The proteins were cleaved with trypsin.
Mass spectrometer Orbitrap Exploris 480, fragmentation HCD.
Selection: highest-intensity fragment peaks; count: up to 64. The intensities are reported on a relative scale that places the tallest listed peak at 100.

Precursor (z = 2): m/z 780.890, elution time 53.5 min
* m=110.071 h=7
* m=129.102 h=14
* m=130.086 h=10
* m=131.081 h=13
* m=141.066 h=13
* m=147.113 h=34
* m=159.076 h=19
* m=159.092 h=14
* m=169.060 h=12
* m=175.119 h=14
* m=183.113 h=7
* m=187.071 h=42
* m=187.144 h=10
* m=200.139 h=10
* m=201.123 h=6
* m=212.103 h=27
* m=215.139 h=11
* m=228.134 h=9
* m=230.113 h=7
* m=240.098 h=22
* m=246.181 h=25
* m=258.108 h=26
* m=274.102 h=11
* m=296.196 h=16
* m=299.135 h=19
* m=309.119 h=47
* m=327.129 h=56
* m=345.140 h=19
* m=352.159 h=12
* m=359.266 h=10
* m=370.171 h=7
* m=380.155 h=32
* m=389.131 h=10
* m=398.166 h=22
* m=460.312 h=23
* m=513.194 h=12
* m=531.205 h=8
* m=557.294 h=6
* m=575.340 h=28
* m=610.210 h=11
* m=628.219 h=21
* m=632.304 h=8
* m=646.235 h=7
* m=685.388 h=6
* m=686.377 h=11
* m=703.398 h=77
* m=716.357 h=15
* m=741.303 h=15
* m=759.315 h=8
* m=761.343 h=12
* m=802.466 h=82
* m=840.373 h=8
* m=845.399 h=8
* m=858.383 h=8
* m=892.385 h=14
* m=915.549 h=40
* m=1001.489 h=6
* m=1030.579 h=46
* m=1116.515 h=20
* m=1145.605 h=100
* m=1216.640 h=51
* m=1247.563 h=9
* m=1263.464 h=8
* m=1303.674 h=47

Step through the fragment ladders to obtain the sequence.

The precursor's neutral mass is 1559.765 Da, given m/z 780.890 and charge 2+.

Take water plus a proton (19.018) as the start and read the y series from the C-terminus:
y1 147.113: +128.095 = K
y2 246.181: +99.068 = V
y3 359.266: +113.085 = L/I
y4 460.312: +101.046 = T
y5 575.340: +115.028 = D
y6 703.398: +128.058 = Q
y7 802.466: +99.068 = V
y8 915.549: +113.083 = L/I
y9 1030.579: +115.030 = D
y10 1145.605: +115.026 = D
y11 1216.640: +71.035 = A
y12 1303.674: +87.034 = S
Remaining mass between the last y ion and MH+: 257.10 = possibly A + W, or E + Q (order not shown)

b series, N-terminal end first, starting from the mass of a proton (1.007):
b? 187.071: +186.064 = possibly W, or A + D, or E + G (order not shown)
b? 258.108: +71.037 = A
b? 345.140: +87.032 = S
b? 531.205: +186.065 = possibly W, or A + D, or E + G (order not shown)
b? 646.235: +115.030 = D
b? 759.315: +113.080 = L/I
b? 858.383: +99.068 = V

Putting the steps together: [186.064]ASADDLVQDTLVK. This is not a full sequence. L = Leu or Ile.

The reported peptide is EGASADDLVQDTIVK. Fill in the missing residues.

186.064: EG, 186.064 by calculation
The whole peptide comes to 1559.768 Da, against 1559.765 measured.

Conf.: 99%
Fragment matches: y1-H2O 129.102, y1-NH3 130.086, y1 147.113, a2 159.076, b2-H2O 169.060, b2 187.071, int(TI-CO) 187.144, int(VQ-CO) 200.139, int(TI) 215.139, int(VQ) 228.134, a3 230.113, b3-H2O 240.098, y2 246.181, b3 258.108, int(SAD) 274.102, b4-H2O 327.129, b4 345.140, y3 359.266, int(SADD) 389.131, b5-H2O 398.166, y4 460.312, b6-H2O 513.194, b6 531.205, y5 575.340, b7-H2O 628.219, b7 646.235, y6-H2O 685.388, y6-NH3 686.377, y6 703.398, b8-H2O 741.303, b8 759.315, y7 802.466, b9-H2O 840.373, b9 858.383, y8 915.549, y9 1030.579, y10 1145.605, y11 1216.640, y12 1303.674